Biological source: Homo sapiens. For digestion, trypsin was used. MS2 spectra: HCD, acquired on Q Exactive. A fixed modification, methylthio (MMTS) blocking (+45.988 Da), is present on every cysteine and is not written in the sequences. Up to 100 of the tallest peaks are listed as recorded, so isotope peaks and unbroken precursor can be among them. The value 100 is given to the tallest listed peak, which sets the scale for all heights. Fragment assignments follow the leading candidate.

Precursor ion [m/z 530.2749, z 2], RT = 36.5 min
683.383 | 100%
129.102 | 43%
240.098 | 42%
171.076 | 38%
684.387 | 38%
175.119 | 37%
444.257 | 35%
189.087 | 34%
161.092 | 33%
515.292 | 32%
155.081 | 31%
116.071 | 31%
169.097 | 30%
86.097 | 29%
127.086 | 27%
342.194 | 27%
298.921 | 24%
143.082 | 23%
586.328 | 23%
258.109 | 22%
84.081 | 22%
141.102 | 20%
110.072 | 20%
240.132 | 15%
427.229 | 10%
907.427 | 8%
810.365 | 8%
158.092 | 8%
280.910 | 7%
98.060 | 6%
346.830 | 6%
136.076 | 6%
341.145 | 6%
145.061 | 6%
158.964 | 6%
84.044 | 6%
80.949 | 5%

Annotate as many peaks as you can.
175.119 y1+ +R
444.257 y4+ +PTA
515.292 y5+ +A
586.328 y6+ +A
683.383 y7+ +P
342.194 y7++
189.087 b2+ +ST
158.092 y1-NH3+
427.229 y4-NH3+
171.076 b2-H2O+
258.109 b3-H2O+
161.092 a2+
141.102 int(PA-CO)
143.082 int(AA)
169.097 int(PA)
240.132 int(PAA)
684.387 y7+ iso1

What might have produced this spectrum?
STSTPAAPTAR
Confidence: 0.99

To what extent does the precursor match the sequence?
The error is -0.4 ppm, given a calculated m/z of 530.2751.

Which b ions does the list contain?
b2.

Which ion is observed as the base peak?
The peak at m/z 683.383 belongs to y7+, i.e. the last 7 residues (PAAPTAR), charge 1+.

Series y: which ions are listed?
y1, y4, y5, y6 and y7.